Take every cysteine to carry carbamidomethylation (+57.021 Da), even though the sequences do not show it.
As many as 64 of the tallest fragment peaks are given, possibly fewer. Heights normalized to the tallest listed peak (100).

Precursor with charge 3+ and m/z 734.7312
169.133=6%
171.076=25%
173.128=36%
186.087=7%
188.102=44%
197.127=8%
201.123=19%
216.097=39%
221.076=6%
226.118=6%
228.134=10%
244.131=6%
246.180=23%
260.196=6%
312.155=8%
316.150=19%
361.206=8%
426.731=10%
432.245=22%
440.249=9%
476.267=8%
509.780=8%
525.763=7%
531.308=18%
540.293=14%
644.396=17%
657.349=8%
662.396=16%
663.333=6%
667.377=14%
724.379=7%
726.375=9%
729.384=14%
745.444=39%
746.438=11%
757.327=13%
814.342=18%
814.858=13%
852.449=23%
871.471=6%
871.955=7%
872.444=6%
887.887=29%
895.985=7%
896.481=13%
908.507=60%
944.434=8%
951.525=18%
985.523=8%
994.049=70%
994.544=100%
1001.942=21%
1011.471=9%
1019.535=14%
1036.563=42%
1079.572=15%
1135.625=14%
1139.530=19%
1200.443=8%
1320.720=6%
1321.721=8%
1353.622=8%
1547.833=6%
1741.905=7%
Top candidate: NTPVDKGGIGQVQYTLVADVK
Match confidence: firm, 99%
Calculated mass: 2201.1692 Da | Error: +1.2 ppm | Bonds covered: 13 of 20 | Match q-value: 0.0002 | Neutral mass: 2201.172 Da | Stretches of unproven order: N1-T2, P3-V4, D5-K6, G7-I9, G10-Q11, V20-K21
Ion assignments: y2+ = 246.180 | y3+ = 361.206 | y4+ = 432.245 | y5+ = 531.308 | y6+ = 644.396 | y7+ = 745.444 | y8+ = 908.507 | y9+ = 1036.563 | y10+ = 1135.625 | y12+ = 1320.720 | y15+ = 1547.833 | y17++ = 895.985 | y19++ = 994.049 | b2+ = 216.097 | b14++ = 729.384 | y9-NH3+ = 1019.535 | y9-H2O++ = 509.780 | y19-NH3++ = 985.523 | b11-NH3++ = 525.763 | a2+ = 188.102 | PV-CO internal = 169.133 | GQ internal = 186.087 | PV internal = 197.127 | QV internal = 228.134 | PVD internal = 312.155 | PVDK internal = 440.249 | y17++ iso1 = 896.481 | y19++ iso1 = 994.544 | y12+ iso1 = 1321.721

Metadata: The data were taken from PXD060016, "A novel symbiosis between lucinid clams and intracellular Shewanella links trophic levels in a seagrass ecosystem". Gill proteins extracted in SDT buffer and digested with trypsin by FASP; 800 ng of peptides separated on a 75 cm C18 column with a 140 min gradient; Q Exactive HF data-dependent top-15 HCD acquisition. Sample conditions: organism: Loripes orbiculatus with symbionts (Candidatus Thiodiazotropha taylori, Shewanella sp.); material: gill tissue; setting: intertidal seagrass sediment. Protease for the digest: trypsin. Run on Q Exactive HF, fragmented with HCD.